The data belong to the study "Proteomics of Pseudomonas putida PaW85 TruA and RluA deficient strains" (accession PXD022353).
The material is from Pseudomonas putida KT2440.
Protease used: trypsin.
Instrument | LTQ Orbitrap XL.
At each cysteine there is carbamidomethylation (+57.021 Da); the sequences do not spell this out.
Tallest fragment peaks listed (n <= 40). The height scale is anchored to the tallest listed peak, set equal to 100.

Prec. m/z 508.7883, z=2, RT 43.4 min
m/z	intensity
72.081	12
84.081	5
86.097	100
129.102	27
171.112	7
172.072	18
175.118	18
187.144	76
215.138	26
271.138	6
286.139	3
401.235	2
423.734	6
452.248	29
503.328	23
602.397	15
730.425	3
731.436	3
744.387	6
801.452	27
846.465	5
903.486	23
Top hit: IGDEVTVKR, 70% or LGDEVTVKR, 30%
These differ only by I and L, which have the same mass.
Neutral mass: 1015.562 Da
Marked peaks, assuming the first: 86.10 [immonium L/I], 452.25 [y8(2+)], 903.49 [y8], 503.33 [y4], 175.12 [y1], 602.40 [y5], 72.08 [immonium V], 171.11 [b2], 423.73 [y7(2+)], 846.47 [y7], 84.08 [immonium K-17], 286.14 [b3], 731.44 [y6]